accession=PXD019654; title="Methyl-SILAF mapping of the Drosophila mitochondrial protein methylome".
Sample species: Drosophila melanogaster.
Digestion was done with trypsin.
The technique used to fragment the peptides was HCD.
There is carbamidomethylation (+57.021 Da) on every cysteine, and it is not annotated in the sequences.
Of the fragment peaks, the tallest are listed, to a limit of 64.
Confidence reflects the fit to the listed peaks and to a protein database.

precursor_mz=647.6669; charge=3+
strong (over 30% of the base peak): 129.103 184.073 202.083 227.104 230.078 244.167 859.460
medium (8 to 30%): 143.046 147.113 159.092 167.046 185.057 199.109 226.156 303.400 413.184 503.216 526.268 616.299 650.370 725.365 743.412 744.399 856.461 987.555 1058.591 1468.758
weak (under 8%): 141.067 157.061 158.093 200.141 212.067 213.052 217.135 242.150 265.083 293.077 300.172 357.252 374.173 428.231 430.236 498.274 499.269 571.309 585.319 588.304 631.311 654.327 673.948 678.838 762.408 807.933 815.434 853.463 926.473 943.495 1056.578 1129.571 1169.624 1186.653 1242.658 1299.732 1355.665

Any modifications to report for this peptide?
Negative.

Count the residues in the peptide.
Residues: 16.

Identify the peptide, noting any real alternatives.
NDPEWLQAKPFEEIPK (confidence 0.99)

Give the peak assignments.
147.113 → y1
244.167 → y2
357.252 → y3
762.408 → y6
859.460 → y7
430.236 → y7 2+
987.555 → y8
1058.591 → y9
1186.653 → y10
1299.732 → y11
650.370 → y11 2+
743.412 → y12 2+
807.933 → y13 2+
856.461 → y14 2+
571.309 → y14 3+
230.078 → b2
129.103 → y1-H2O
226.156 → y2-H2O
744.399 → y6-H2O
1169.624 → y10-NH3
585.319 → y10-NH3 2+
212.067 → b2-H2O
213.052 → b2-NH3
202.083 → a2
199.109 → int PE-CO
200.141 → int AK
227.104 → int PE
242.150 → int LQ
300.172 → int WL
374.173 → int PFE
413.184 → int PEW
428.231 → int WLQ
499.269 → int WLQA
503.216 → int PFEE
526.268 → int PEWL
616.299 → int PFEEI
654.327 → int PEWLQ
725.365 → int PEWLQA
159.092 → immonium W